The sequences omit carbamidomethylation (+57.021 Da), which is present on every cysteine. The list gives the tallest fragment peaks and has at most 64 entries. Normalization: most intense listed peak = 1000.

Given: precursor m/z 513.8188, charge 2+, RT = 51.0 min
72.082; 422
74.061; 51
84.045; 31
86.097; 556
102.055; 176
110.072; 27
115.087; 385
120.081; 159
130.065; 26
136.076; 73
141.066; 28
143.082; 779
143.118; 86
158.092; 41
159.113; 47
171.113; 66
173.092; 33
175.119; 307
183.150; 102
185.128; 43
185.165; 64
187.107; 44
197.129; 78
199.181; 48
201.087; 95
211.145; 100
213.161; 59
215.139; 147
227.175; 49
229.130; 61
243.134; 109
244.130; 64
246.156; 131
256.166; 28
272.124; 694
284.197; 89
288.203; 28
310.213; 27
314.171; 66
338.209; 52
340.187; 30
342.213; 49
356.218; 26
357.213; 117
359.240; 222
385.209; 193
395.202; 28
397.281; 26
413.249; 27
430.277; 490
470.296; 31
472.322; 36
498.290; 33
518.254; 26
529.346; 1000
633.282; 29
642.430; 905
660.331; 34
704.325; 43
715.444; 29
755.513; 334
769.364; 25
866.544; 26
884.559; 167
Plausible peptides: {"AAEILVALAR": "99%"}
Elemental formula: C46H83N13O13
Monoisotopic mass: 1025.6233 Da
Precursor error: -0.3 ppm
Explained intensity: 89%
Bond coverage: 8 of 9
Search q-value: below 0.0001
Taxon: Frankia alni
What each peak is:
- 72.08: V immonium
- 84.05: E-18 immonium
- 86.10: L/I immonium
- 102.06: E immonium
- 115.09: a2
- 143.08: b2
- 143.12: internal-VA-28
- 158.09: y1-17
- 171.11: internal-VA
- 173.09: internal-AE-28
- 175.12: y1
- 185.13: internal-AL
- 185.17: internal-LV-28
- 199.18: internal-IL-28
- 201.09: internal-AE
- 213.16: internal-LV
- 215.14: internal-EI-28
- 227.18: internal-IL
- 229.13: y2-17
- 243.13: internal-EI
- 244.13: a3
- 246.16: y2
- 256.17: internal-ALA
- 272.12: b3
- 284.20: internal-LVA
- 314.17: internal-AEI
- 338.21: internal-EIL-18
- 342.21: y3-17
- 356.22: internal-EIL
- 357.21: a4
- 359.24: y3
- 385.21: b4
- 397.28: internal-ILVA
- 413.25: y4-17
- 430.28: y4
- 470.30: a5
- 498.29: b5
- 529.35: y5
- 642.43: y6
- 755.51: y7
- 866.54: y8-18
- 884.56: y8

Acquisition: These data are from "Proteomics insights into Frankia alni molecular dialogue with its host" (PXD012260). Sample origin: Frankia alni ACN14a. Sample conditions: strain: ACN14a. Proteins were subjected to digestion with trypsin. Which instrument? Q Exactive.